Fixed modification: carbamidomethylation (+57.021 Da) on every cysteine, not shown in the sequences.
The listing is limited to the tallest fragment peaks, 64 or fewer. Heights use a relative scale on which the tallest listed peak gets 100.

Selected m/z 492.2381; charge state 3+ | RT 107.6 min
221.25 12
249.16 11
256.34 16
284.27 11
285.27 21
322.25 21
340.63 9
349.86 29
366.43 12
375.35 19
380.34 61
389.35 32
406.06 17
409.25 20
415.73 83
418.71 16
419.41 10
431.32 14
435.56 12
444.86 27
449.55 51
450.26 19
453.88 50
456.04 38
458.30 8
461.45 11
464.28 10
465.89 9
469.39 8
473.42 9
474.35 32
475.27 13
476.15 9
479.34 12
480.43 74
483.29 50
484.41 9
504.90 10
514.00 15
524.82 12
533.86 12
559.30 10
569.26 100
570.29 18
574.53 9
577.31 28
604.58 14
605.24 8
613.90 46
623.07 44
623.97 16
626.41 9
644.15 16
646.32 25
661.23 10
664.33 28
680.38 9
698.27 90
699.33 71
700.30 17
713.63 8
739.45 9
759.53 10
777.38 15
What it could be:
1. TFTVQSLECSFR [99%]
Formula: C64H99N17O21S; Calculated monoisotopic mass: 1473.6922 Da; Mass error: +0.2 ppm; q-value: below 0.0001; Order taken from the database: T1-F2, T3-V4, F11-R12
Ions assigned: b2 249.16; y2 322.25; b7-H2O(2+) 380.34; b7(2+) 389.35; y3 409.25; y7(2+) 449.55; b8(2+) 453.88; y8(2+) 514.00; b9(2+) 533.86; b5-H2O 559.30; y4 569.26; y4+i 570.29; b5 or b10(2+) 577.31; y10(2+) 613.90; b6-H2O 646.32; b6 664.33; y5 698.27; b7 777.38

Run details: The biological source of the sample is Magallana gigas. Sample details: material: gill mitochondria; extract: phosphoprotein-enriched mitochondrial proteins. The enzyme used for digestion was trypsin. Fragmentation type: CID. Fragments were measured at unit resolution, so match them within 0.5 m/z.